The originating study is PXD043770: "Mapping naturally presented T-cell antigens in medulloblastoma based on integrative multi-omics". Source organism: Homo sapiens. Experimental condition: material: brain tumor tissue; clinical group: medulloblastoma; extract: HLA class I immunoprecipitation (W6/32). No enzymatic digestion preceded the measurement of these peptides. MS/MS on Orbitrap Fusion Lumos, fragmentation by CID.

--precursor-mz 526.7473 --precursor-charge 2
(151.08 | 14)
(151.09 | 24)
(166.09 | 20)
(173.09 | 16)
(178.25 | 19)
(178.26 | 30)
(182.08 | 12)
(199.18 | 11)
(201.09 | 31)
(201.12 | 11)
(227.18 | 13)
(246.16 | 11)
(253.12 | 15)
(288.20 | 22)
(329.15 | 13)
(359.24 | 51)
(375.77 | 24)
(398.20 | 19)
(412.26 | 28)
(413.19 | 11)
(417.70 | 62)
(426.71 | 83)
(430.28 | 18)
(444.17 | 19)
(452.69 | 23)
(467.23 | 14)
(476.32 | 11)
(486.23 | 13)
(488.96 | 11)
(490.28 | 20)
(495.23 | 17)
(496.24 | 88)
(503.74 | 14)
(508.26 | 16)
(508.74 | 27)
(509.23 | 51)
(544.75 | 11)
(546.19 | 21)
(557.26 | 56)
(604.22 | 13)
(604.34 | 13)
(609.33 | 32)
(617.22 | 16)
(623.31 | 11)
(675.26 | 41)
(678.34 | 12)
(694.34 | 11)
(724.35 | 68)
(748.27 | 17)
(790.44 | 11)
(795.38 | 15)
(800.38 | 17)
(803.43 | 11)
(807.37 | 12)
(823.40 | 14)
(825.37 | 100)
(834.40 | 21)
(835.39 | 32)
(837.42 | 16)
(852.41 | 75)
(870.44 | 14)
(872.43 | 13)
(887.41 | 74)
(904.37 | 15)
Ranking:
1) AEQDIKDSF: near certain, 99%
Chemical formula: C45H69N11O18 | Mass error: -2.0 ppm | Matched intensity: 44% | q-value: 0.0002 | From protein: Zinc finger protein 100 (ZNF100, Q8IYN0) | Residues: 119-127 | Species: Homo sapiens | Precursor neutral mass: 1051.480 Da
Peak assignments:
(151.08 | 14) [n/a]
(151.09 | 24) [n/a]
(166.09 | 20) [y1]
(173.09 | 16) [a2]
(178.25 | 19) [n/a]
(178.26 | 30) [n/a]
(182.08 | 12) [n/a]
(199.18 | 11) [n/a]
(201.09 | 31) [b2]
(201.12 | 11) [n/a]
(227.18 | 13) [n/a]
(246.16 | 11) [n/a]
(253.12 | 15) [y2]
(288.20 | 22) [n/a]
(329.15 | 13) [b3]
(359.24 | 51) [n/a]
(375.77 | 24) [n/a]
(398.20 | 19) [n/a]
(412.26 | 28) [n/a]
(413.19 | 11) [n/a]
(417.70 | 62) [y7-H2O 2+]
(426.71 | 83) [y7 2+]
(430.28 | 18) [n/a]
(444.17 | 19) [b4]
(452.69 | 23) [n/a]
(467.23 | 14) [n/a]
(476.32 | 11) [n/a]
(486.23 | 13) [n/a]
(488.96 | 11) [n/a]
(490.28 | 20) [n/a]
(495.23 | 17) [n/a]
(496.24 | 88) [y4]
(503.74 | 14) [n/a]
(508.26 | 16) [n/a]
(508.74 | 27) [n/a]
(509.23 | 51) [n/a]
(544.75 | 11) [n/a]
(546.19 | 21) [n/a]
(557.26 | 56) [b5]
(604.22 | 13) [n/a]
(604.34 | 13) [n/a]
(609.33 | 32) [y5]
(617.22 | 16) [n/a]
(623.31 | 11) [n/a]
(675.26 | 41) [n/a]
(678.34 | 12) [n/a]
(694.34 | 11) [n/a]
(724.35 | 68) [y6]
(748.27 | 17) [n/a]
(790.44 | 11) [n/a]
(795.38 | 15) [n/a]
(800.38 | 17) [b7]
(803.43 | 11) [n/a]
(807.37 | 12) [n/a]
(823.40 | 14) [n/a]
(825.37 | 100) [n/a]
(834.40 | 21) [y7-H2O]
(835.39 | 32) [y7-NH3]
(837.42 | 16) [n/a]
(852.41 | 75) [y7]
(870.44 | 14) [n/a]
(872.43 | 13) [n/a]
(887.41 | 74) [b8]
(904.37 | 15) [n/a]